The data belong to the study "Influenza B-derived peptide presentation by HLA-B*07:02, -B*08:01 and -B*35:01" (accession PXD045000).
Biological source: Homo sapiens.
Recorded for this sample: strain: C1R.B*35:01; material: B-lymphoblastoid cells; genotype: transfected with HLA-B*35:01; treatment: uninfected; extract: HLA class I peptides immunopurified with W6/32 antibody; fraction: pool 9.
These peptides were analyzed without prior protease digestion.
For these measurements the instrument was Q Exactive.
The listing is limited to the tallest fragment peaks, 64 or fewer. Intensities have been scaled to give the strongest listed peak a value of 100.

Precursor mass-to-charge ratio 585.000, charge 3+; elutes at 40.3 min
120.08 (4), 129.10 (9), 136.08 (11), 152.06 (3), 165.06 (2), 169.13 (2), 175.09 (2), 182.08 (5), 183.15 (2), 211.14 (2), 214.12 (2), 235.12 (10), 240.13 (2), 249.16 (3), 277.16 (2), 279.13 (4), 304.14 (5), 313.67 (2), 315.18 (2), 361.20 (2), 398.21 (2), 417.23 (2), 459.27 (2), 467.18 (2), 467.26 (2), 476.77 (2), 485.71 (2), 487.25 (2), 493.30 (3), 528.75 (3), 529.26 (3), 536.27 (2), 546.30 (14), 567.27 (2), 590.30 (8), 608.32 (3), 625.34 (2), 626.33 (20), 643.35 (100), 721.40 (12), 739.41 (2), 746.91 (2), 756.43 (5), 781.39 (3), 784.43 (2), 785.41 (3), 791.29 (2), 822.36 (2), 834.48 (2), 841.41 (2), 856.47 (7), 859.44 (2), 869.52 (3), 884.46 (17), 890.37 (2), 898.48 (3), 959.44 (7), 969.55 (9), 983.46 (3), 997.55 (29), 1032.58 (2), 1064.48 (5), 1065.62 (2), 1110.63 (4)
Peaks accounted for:
136.08	Imm-Y
183.15	int LP-CO
211.14	int LP
214.12	b2
249.16	int IY-CO
277.16	int IY
313.67	y6-NH3^2+
361.20	b6^2+
398.21	int PSGR
459.27	y4
546.30	y5
590.30	b5-H2O
608.32	b5
625.34	y6-H2O
626.33	y6-NH3
643.35	y6
721.40	b6
739.41	y7-NH3
756.43	y7
856.47	a7
869.52	y8
884.46	b7
969.55	a8
997.55	b8
1032.58	y9
1110.63	b9
Putative peptide: VNEKHIYLLPSGRIN, 99%
PTMs: none
Elemental formula: C79H129N23O22
Share of listed intensity explained: 70%
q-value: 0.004
Organism: Homo sapiens
Observed mass: 1751.978 Da
Stretches of unproven order: V1-N2, E3-H5, G12-N15